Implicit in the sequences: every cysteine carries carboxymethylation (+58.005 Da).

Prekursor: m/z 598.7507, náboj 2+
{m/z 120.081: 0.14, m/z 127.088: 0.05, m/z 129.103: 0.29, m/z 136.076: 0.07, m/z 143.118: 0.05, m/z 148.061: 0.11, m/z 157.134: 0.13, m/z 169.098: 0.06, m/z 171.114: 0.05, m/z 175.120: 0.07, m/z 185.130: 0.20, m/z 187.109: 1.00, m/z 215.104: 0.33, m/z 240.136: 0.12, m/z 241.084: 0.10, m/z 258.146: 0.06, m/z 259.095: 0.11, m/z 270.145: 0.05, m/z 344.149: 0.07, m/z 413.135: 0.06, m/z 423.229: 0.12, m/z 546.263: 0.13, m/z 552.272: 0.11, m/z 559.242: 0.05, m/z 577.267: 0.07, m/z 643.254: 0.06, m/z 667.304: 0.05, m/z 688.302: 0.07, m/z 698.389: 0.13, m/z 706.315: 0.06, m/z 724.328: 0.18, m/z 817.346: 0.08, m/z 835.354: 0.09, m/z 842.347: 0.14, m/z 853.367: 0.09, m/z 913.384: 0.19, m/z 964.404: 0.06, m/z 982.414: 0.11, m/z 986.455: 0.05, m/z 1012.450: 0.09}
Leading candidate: DVEEGDEKFE
Confidence in the match: 99%
Formula: C50H73N11O23 | Error: -1.0 ppm | Matched intensity: 58% | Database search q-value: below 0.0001 | From protein: Ribosome maturation protein SBDS (Sbds, P70122) | Residues: 241-250 | Organism: Mus musculus
Peaks accounted for:
187.109,a2
215.104,b2
724.328,y6
120.081,imm. F
240.136,internal-EK-H2O
423.229,y3
552.272,y4
259.095,internal-EE
148.061,y1
982.414,y8
241.084,internal-EE-H2O
853.367,y7
835.354,y7-H2O
344.149,b3
706.315,y6-H2O
964.404,y8-H2O
258.146,internal-EK
667.304,y5

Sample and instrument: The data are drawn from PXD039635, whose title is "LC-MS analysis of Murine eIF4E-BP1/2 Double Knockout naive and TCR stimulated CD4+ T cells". The sample is from Mus musculus. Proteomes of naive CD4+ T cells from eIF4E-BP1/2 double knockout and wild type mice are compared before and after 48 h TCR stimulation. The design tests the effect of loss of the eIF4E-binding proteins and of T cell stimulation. Conditions of this sample: material: CD4+ T cells. Digestion was done with trypsin. For these measurements the instrument was Orbitrap Fusion.